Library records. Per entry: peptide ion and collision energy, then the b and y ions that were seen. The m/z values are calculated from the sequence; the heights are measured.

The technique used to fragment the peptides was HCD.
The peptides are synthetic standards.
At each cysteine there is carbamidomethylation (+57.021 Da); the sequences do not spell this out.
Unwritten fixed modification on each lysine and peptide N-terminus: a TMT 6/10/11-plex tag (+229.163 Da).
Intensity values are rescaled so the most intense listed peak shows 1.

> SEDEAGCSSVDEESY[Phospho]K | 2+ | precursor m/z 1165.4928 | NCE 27
561.272 | 1.00 b3
1366.563 | 0.69 b11
964.423 | 0.55 y5
706.337 | 0.37 y3
1079.450 | 0.37 y6
761.352 | 0.33 b5
690.314 | 0.31 b4
376.276 | 0.28 y1
1251.536 | 0.25 b10
978.404 | 0.21 b7
446.245 | 0.20 b2
1769.714 | 0.20 y13
1569.634 | 0.19 y11
818.373 | 0.18 b6
1624.648 | 0.18 b13
1065.436 | 0.16 b8
1495.606 | 0.16 b12
1640.671 | 0.15 y12
317.202 | 0.14 b1
835.380 | 0.14 y4
1265.550 | 0.14 y8
1178.518 | 0.13 y7
619.305 | 0.10 y2
1352.582 | 0.10 y9
1152.468 | 0.09 b9

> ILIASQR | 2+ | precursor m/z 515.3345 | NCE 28
175.119 | 1.00 y1
343.254 | 0.70 b1
687.415 | 0.46 y6
456.338 | 0.40 b2
569.422 | 0.40 b3
640.460 | 0.37 b4
574.331 | 0.22 y5
461.247 | 0.16 y4
855.550 | 0.13 b6
390.210 | 0.05 y3
303.178 | 0.04 y2

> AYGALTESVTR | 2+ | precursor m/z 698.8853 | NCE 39
301.207 | 1.00 b1
175.119 | 0.93 y1
592.329 | 0.71 b4
462.267 | 0.69 y4
705.413 | 0.61 b5
1096.563 | 0.35 y10
464.271 | 0.29 b2
521.292 | 0.28 b3
933.500 | 0.27 y9
806.461 | 0.25 b6
935.504 | 0.22 b7
1022.536 | 0.22 b8
276.167 | 0.16 y2
692.357 | 0.13 y6
805.441 | 0.11 y7
1222.652 | 0.11 b10
591.310 | 0.09 y5
375.235 | 0.07 y3
876.479 | 0.07 y8
1121.604 | 0.04 b9
403.224 | 0.01 y7 2+

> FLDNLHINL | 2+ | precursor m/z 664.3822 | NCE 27
485.271 | 1.00 b6 2+
541.813 | 0.49 b7 2+
598.835 | 0.36 b8 2+
832.477 | 0.22 b5
496.288 | 0.07 y4
605.350 | 0.07 b3
969.536 | 0.07 b6
719.393 | 0.06 b4
359.229 | 0.05 y3
246.145 | 0.04 y2
723.415 | 0.02 y6
1082.620 | 0.01 b7

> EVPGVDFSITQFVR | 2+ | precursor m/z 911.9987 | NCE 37
359.213 | 1.00 b1
458.281 | 0.62 b2
1365.716 | 0.59 y12
997.547 | 0.34 y8
826.451 | 0.17 b6
175.119 | 0.15 y1
1464.785 | 0.09 y13
1112.573 | 0.07 y9
711.424 | 0.06 b5
1060.551 | 0.06 b8
1268.663 | 0.06 y11
612.355 | 0.05 b4
850.478 | 0.05 y7
650.362 | 0.04 y5
973.519 | 0.04 b7
421.256 | 0.03 y3
549.314 | 0.03 y4
763.446 | 0.03 y6
1173.635 | 0.03 b9
274.187 | 0.02 y2
555.334 | 0.02 b3
683.362 | 0.02 y12 2+
1211.642 | 0.02 y10
1274.683 | 0.02 b10
1648.878 | 0.02 b13
732.896 | 0.01 y13 2+
1402.742 | 0.01 b11

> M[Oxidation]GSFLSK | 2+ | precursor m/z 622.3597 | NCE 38
463.308 | 1.00 y2
376.276 | 0.90 y1
867.514 | 0.86 y6
723.460 | 0.48 y4
377.206 | 0.28 b1
810.492 | 0.23 y5
668.328 | 0.10 b4
521.259 | 0.09 b3
781.412 | 0.07 b5
434.227 | 0.05 b2

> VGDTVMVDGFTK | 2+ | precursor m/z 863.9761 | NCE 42
501.287 | 1.00 b3
681.413 | 0.47 y4
376.276 | 0.43 y1
602.335 | 0.40 b4
701.403 | 0.35 b5
329.239 | 0.34 b1
477.323 | 0.28 y2
832.444 | 0.23 b6
796.440 | 0.15 y5
1046.539 | 0.14 b8
386.260 | 0.13 b2
931.512 | 0.07 b7
1026.549 | 0.07 y7
624.392 | 0.06 y3
895.509 | 0.06 y6
1103.560 | 0.04 b9
1226.665 | 0.04 y9
1125.618 | 0.02 y8
1398.714 | 0.02 y11
1250.629 | 0.01 b10

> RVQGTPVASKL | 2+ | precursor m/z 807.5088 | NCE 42
386.271 | 1.00 b1
843.550 | 1.00 y6
576.392 | 0.72 y3
647.429 | 0.67 y4
489.360 | 0.53 y2
741.961 | 0.40 b10 2+
771.467 | 0.21 b5
1001.619 | 0.21 y8
485.340 | 0.19 b2
1228.746 | 0.16 y10
613.398 | 0.15 b3
670.420 | 0.15 b4
1038.626 | 0.15 b8
967.589 | 0.13 b7
1125.658 | 0.13 b9
1129.678 | 0.11 y9
484.298 | 0.09 b7 2+
746.497 | 0.09 y5
944.598 | 0.09 y7

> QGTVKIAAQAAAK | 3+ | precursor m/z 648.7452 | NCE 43
486.816 | 1.00 b5 2+
376.276 | 0.91 y1
578.876 | 0.76 b7 2+
447.313 | 0.68 y2
518.350 | 0.65 y3
589.387 | 0.64 y4
358.229 | 0.61 b1
543.358 | 0.59 b6 2+
516.298 | 0.55 b3
614.395 | 0.49 b8 2+
678.424 | 0.48 b9 2+
615.366 | 0.46 b4
859.520 | 0.42 y7
788.483 | 0.37 y6
713.943 | 0.36 b10 2+
972.624 | 0.29 b5
717.446 | 0.25 y5
415.250 | 0.24 b2
794.003 | 0.16 y12 2+
749.461 | 0.12 b11 2+
784.980 | 0.09 b12 2+
665.435 | 0.08 y9 2+
1156.745 | 0.08 b7
714.969 | 0.07 y10 2+

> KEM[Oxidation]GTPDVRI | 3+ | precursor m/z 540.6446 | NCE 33
387.271 | 1.00 y3
617.331 | 0.71 b7 2+
511.291 | 0.06 b5 2+
358.739 | 0.05 b2 2+
700.399 | 0.02 y6
294.218 | 0.01 b1 2+
432.257 | 0.01 b3 2+
599.351 | 0.01 y5

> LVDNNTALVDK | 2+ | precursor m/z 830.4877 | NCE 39
376.276 | 1.00 y1
343.254 | 0.66 b1
557.350 | 0.60 b3
491.303 | 0.32 y2
442.323 | 0.28 b2
957.520 | 0.24 b7
590.371 | 0.23 y3
1070.604 | 0.19 b8
703.455 | 0.18 y4
785.435 | 0.16 b5
1103.626 | 0.15 y8
1284.700 | 0.15 b10
671.393 | 0.14 b4
774.492 | 0.14 y5
886.483 | 0.14 b6
875.540 | 0.10 y6
1169.673 | 0.09 b9
1218.653 | 0.08 y9
1317.721 | 0.08 y10
989.583 | 0.05 y7

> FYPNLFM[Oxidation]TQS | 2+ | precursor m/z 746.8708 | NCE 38
751.398 | 1.00 b4
540.302 | 0.84 b2
864.482 | 0.80 b5
377.239 | 0.40 b1
1011.550 | 0.32 b6
234.108 | 0.07 y2
335.156 | 0.04 y3
106.050 | 0.03 y1
482.192 | 0.02 y4
637.355 | 0.02 b3
1158.586 | 0.02 b7

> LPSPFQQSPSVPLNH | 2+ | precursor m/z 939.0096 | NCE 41
156.077 | 1.00 y1
343.254 | 0.96 b1
270.120 | 0.73 y2
527.339 | 0.58 b3
480.257 | 0.49 y4
771.460 | 0.24 b5
899.519 | 0.21 b6
1027.577 | 0.14 b7
383.204 | 0.13 y3
1114.609 | 0.11 b8
440.307 | 0.10 b2
1298.694 | 0.05 b10
579.325 | 0.02 y5
763.410 | 0.02 y7